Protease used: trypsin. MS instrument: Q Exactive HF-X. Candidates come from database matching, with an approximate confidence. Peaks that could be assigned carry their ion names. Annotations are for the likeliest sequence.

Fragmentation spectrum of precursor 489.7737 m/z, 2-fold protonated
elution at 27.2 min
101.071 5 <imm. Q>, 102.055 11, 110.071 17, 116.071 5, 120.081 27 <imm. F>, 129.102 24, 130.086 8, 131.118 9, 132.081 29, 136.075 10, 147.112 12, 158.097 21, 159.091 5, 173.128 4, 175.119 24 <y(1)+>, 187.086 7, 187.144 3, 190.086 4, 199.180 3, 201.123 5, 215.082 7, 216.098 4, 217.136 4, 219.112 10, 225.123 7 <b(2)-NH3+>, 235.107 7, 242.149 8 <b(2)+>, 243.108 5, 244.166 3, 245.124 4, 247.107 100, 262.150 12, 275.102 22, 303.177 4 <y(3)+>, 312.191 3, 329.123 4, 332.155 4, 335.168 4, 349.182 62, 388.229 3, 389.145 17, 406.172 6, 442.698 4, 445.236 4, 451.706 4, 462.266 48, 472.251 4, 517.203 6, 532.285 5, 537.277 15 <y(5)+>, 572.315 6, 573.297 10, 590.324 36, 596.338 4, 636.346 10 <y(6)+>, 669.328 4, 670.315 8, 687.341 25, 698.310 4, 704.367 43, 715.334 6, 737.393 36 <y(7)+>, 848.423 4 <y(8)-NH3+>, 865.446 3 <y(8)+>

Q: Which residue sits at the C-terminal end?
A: Arginine, i.e. R.

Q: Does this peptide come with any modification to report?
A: The answer is no.

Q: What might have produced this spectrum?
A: IQTVSFAGR
Estimated confidence: 0.99
Other contenders: none

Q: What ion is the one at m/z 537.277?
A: m/z 537.277: y(5)+, the last 5 residues (SFAGR), charge 1+.

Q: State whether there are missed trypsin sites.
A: None.

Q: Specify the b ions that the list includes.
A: b2.